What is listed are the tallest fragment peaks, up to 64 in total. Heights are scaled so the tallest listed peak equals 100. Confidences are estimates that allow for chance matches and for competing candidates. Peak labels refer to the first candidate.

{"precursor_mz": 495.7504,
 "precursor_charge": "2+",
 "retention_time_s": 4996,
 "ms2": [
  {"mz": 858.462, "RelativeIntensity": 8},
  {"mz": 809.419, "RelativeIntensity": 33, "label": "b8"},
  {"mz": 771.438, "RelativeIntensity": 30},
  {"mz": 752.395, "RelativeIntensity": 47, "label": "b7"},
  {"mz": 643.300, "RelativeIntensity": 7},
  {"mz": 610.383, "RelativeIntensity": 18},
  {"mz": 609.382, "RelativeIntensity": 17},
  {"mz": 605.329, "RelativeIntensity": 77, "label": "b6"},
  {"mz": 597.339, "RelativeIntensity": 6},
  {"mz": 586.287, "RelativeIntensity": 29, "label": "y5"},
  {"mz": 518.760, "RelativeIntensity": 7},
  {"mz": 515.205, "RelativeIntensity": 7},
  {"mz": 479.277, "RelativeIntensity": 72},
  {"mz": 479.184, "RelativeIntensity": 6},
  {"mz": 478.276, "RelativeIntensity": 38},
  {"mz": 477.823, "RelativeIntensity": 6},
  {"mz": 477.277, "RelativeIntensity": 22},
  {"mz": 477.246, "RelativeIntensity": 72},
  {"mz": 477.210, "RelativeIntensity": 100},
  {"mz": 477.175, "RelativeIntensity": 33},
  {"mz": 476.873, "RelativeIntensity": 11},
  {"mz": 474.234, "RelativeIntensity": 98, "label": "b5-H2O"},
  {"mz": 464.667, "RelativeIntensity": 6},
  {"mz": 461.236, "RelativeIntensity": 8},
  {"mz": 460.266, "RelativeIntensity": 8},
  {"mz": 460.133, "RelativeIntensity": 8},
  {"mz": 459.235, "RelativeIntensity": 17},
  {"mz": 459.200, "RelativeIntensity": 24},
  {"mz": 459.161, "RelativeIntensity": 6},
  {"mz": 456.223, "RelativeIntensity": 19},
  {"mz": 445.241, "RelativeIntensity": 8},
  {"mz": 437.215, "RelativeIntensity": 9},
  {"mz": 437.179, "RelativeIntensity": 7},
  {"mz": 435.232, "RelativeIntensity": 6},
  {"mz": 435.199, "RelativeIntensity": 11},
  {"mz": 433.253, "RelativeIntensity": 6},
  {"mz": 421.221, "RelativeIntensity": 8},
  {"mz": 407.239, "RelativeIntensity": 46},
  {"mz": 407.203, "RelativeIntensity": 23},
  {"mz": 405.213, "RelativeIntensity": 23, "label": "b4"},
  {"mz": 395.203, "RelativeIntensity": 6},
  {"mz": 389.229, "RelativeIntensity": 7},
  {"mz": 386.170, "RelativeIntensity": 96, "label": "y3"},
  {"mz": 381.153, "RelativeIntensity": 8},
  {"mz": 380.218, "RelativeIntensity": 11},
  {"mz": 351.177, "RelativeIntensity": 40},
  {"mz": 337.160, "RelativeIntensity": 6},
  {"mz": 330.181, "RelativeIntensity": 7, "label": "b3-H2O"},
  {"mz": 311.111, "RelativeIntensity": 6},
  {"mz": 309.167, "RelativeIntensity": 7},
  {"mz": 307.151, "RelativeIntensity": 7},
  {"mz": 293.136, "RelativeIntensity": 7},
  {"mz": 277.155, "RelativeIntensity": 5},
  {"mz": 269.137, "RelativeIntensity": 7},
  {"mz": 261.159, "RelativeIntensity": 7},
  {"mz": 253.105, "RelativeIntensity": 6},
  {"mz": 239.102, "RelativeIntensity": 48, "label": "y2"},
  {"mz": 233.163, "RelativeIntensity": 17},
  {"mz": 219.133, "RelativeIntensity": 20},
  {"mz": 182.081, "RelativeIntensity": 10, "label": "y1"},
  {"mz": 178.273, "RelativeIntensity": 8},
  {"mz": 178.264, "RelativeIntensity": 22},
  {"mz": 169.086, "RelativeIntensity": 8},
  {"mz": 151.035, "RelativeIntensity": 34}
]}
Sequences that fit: {"VTFGSIFGY": "more likely than not", "AGYLSLFGY": "less likely"}
Measured neutral mass: 989.486 Da

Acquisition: Origin (species): Homo sapiens. Recorded for this sample: extract: HLA ligand immunoaffinity purification; method: Orbitrap Fusion Lumos DDA. The analysis was done without digesting the sample with a protease. Dissociation method: CID.